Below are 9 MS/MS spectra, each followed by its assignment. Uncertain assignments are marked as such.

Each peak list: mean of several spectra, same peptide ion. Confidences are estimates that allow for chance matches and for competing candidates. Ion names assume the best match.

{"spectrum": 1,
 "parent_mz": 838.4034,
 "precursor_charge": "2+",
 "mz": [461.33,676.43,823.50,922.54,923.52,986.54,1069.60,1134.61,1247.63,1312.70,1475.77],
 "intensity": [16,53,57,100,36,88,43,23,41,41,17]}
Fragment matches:
676.43 y6
823.50 y7 +M(ox)
986.54 y8 +Y
1247.63 y10 +NF
1475.77 y12 +VE
Possible identities:
1. TVVENFYM(ox)TDAITR - 90%

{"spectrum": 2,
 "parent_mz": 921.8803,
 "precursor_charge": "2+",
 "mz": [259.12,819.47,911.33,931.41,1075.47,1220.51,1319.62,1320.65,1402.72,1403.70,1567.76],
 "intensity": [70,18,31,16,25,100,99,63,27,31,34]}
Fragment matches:
1220.51 b11
1319.62 b12 +V
1567.76 b14 +TF
259.12 y2-NH3
911.33 b9-H2O
1075.47 b10-NH3
1402.72 b13-H2O
1403.70 b13-NH3
1320.65 b12 isotope
Possible identities:
1. THAC(cam)SGNSNYQVTFC(cam)P - 60%

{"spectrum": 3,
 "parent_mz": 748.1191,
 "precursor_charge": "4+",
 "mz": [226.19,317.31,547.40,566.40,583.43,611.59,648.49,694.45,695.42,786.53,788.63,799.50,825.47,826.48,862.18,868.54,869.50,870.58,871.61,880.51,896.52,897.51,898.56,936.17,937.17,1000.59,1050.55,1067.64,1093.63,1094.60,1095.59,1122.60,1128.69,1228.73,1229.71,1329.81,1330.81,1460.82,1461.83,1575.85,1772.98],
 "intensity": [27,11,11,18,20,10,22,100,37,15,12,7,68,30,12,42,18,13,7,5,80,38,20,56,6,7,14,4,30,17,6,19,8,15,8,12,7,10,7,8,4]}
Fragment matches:
317.31 y3 +GLK
547.40 y5 +TE
648.49 y6 +T
898.56 y8 +IH
1228.73 y12
1329.81 y13 +T
1460.82 y14 +M
1575.85 y15 +D
788.63 y15++
566.40 b4
694.45 b5 +Q
825.47 b6 +M
896.52 b7 +A
1050.55 b9 +PG
880.51 y8-H2O
868.54 a7
1093.63 a10
695.42 b5 isotope
826.48 b6 isotope
897.51 b7 isotope
1229.71 y12 isotope
1330.81 y13 isotope
1461.83 y14 isotope
Possible identities:
1. RFDFQMAPGAPPVDMTTGATIHTTEGLK - 90%

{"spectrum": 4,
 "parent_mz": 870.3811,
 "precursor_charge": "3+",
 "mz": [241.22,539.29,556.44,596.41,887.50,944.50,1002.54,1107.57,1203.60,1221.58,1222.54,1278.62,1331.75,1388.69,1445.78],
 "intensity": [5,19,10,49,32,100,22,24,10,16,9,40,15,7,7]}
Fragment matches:
539.29 y5
596.41 y6 +G
887.50 y9 +SGF
944.50 y10 +G
1107.57 y11 +Y
1221.58 y13 +GG
1278.62 y14 +G
1002.54 b10
1331.75 b13 +AEE
1388.69 b14 +G
1445.78 b15 +G
1203.60 y13-H2O
1222.54 y13 isotope
Possible identities:
1. SGYGSRPEPAAEEGGGYGSGFGSGYGR - 90%

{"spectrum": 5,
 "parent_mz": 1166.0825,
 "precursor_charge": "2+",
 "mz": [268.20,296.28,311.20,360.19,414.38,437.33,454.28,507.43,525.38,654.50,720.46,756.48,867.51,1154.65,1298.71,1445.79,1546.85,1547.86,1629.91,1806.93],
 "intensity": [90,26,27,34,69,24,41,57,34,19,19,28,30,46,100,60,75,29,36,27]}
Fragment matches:
414.38 y4
1154.65 y10
1298.71 y12 +GS
1445.79 y13 +F
1546.85 y14 +T
1806.93 y16 +LM(ox)
454.28 b5
525.38 b6 +A
437.33 b5-NH3
507.43 b6-H2O
1547.86 y14 isotope
Possible identities:
1. VGTPVALM(ox)TFGSYAEFTEVPAK - 90%

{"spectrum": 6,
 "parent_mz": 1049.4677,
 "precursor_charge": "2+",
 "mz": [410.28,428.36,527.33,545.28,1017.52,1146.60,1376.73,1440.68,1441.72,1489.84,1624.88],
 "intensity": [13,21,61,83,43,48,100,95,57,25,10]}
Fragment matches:
1017.52 y9
1146.60 y10 +E
1440.68 y12 +FM(ox)
1624.88 y14 +AI
545.28 b6
527.33 b6-H2O
1441.72 y12 isotope
Possible identities:
1. SDPSSAIFM(ox)EDDEAQVNVK - 90%

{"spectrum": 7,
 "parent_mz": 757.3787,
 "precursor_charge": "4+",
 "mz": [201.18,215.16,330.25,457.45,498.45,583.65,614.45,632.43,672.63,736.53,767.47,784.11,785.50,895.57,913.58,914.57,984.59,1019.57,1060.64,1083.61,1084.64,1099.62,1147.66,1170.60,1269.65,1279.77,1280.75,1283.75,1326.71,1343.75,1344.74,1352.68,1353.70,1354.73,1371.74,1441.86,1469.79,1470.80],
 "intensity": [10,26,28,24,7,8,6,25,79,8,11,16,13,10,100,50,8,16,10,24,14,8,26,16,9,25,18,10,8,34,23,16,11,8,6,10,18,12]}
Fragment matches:
632.43 y5
913.58 y8 +PAI
1060.64 y9 +M(ox)
1147.66 y10 +S
1343.75 y12 +PV
672.63 y12++
215.16 b2 +TL
330.25 b3 +D
201.18 b4++ +A
1279.77 b23++
614.45 y5-H2O
1326.71 y12-NH3
784.11 b14-H2O++
457.45 y8++ or b8++
895.57 y8-H2O or b8-H2O
914.57 y8 isotope
1344.74 y12 isotope
Possible identities:
1. TLDAFTTYRDEAVTVPVSM(ox)PAIYQGHK - 90%

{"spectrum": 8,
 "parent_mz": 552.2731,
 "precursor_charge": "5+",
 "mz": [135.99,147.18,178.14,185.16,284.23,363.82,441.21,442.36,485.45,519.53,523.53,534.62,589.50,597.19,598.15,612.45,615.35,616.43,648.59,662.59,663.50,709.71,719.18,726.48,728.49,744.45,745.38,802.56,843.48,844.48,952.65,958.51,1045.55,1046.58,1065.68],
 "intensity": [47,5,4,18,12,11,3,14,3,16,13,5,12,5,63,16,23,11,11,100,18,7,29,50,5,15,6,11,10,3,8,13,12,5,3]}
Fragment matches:
147.18 y1 +K
284.23 y2 +H
615.35 y5 +N(deam)SE
744.45 y6 +E
843.48 y7 +V
958.51 y8 +D
1045.55 y9 +S
523.53 y9++
442.36 b4
589.50 b5 +F
726.48 b6 +H
363.82 b6++
952.65 b8 +PE
1065.68 b9 +I
598.15 b10++ +E
662.59 b11++ +E
719.18 b12++ +L
616.43 y5 isotope
745.38 y6 isotope
844.48 y7 isotope
1046.58 y9 isotope
Possible identities:
1. RLTAFHPEIEELIYSDVEN(deam)SEHK - 99%
Protein's organism: Zea mays

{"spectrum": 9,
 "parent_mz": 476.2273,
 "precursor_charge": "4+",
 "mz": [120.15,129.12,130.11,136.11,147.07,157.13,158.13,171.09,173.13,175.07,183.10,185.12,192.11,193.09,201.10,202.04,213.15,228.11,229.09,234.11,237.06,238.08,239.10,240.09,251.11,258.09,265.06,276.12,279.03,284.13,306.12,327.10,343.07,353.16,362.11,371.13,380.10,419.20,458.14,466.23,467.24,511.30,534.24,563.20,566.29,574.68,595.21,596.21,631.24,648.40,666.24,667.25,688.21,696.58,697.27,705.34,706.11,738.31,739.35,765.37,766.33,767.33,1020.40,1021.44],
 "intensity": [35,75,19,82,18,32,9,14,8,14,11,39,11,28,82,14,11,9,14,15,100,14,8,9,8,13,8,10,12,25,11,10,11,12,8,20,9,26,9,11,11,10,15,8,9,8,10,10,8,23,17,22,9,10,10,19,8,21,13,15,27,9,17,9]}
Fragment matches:
147.07 y1 +K
419.20 y4 +GSK
534.24 y5 +D
1020.40 y9
574.68 y10++ +K
705.34 y12++ +NF
265.06 b2 +TY
380.10 b3 +D
129.12 y1-H2O
631.24 y6-NH3
237.06 a2
362.11 y3 or b3-H2O
648.40 y11++ or y6
120.15 imm. F
136.11 imm. Y
1021.44 y9 isotope
Possible identities:
1. TYDLNFKEENNDGSKK - 99%

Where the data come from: Origin (species): Zea mays. For these spectra the fragmentation method was HCD. Fragment m/z values are accurate only to about 0.5.